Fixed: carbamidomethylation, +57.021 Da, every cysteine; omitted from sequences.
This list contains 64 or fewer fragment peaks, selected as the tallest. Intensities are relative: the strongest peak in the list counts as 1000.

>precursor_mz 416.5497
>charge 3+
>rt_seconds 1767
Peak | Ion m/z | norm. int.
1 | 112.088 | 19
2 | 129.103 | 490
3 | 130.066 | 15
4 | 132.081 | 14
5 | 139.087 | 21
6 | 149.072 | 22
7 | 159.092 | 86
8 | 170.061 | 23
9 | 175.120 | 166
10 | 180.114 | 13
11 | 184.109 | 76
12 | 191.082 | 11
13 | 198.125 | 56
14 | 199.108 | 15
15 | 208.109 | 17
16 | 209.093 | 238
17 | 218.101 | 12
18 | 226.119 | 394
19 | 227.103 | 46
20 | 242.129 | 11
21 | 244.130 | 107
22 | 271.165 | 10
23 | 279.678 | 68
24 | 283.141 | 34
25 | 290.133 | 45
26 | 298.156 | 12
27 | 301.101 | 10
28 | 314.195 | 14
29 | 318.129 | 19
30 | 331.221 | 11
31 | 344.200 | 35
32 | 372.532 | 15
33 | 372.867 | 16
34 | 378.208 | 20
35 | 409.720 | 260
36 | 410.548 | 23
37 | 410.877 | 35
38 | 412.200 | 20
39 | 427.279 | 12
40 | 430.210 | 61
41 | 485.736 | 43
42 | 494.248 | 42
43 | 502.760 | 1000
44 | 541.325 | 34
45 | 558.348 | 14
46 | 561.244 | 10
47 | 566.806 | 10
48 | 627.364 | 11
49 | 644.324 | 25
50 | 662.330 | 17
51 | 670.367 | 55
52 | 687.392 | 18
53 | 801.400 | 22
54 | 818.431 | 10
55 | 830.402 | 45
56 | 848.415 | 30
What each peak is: {"175.12": "y1", "331.22": "y2", "558.35": "y4", "279.68": "y4++", "687.39": "y5", "344.20": "y5++", "818.43": "y6", "409.72": "y6++", "502.76": "y7++", "566.81": "y8++", "378.21": "y8+++", "244.13": "b2", "430.21": "b3", "314.20": "y2-NH3", "427.28": "y3-NH3", "541.33": "y4-NH3", "271.17": "y4-NH3++", "670.37": "y5-NH3", "801.40": "y6-NH3", "494.25": "y7-NH3++", "226.12": "b2-H2O", "227.10": "b2-NH3", "412.20": "b3-H2O", "410.55": "precursor-H2O+++", "410.88": "precursor-NH3+++", "290.13": "int(WM-CO)", "318.13": "int(WM)", "112.09": "imm. R-NH3", "159.09": "imm. W"}
Best candidate: DKWMENLRR (near certain)
Formula: C53H86N18O15S | Calculated mass: 1246.6241 Da | Mass error: +2.6 ppm | Share of listed intensity explained: 67% | Backbone bonds with an ion: 7 of 8 | Measured neutral mass: 1246.627 Da

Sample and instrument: The sample comes from Homo sapiens. The enzyme used for digestion was trypsin. These are HCD spectra.